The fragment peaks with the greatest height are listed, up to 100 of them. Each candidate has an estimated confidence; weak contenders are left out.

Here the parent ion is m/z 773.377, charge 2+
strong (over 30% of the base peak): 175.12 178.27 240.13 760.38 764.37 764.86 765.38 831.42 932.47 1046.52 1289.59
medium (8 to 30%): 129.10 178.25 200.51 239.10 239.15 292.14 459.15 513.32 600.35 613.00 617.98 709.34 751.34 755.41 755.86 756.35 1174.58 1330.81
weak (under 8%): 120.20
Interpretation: QKDQNTAC(+57.02)SPLQR
Certainty: 0.99
Modified residues: carbamidomethylation on C8; Molecular formula: C61H104N22O23S; Calculated monoisotopic mass: 1544.7365 Da; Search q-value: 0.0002; Taxon: Mus musculus; Residues whose order the peaks leave open: P10-Q12
Assigned peaks: y1 175.12, b2-H2O 239.15, b2-NH3 240.13, y4 513.32, y5 600.35, y12++ 709.34, y6 760.38, parent-H2O++ 764.37, parent-NH3++ 764.86, y7 831.42, y8 932.47, y9 1046.52, y10 1174.58, y11 1289.59

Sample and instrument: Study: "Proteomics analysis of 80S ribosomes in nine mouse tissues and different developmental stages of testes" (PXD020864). Biological source: Mus musculus. The study profiles the protein composition of 80S monosomes purified from nine adult mouse tissues to look for tissue-specific ribosome heterogeneity. It also profiles testes at 1, 2, 3 and 4 weeks after birth to follow ribosome composition during testis development. Conditions of this sample: material: liver; time: adult; extract: 80S ribosome (monosome) proteins. Proteins were digested with trypsin. The peptide ions were fragmented by HCD; the mass spectrometer was Orbitrap Fusion Lumos.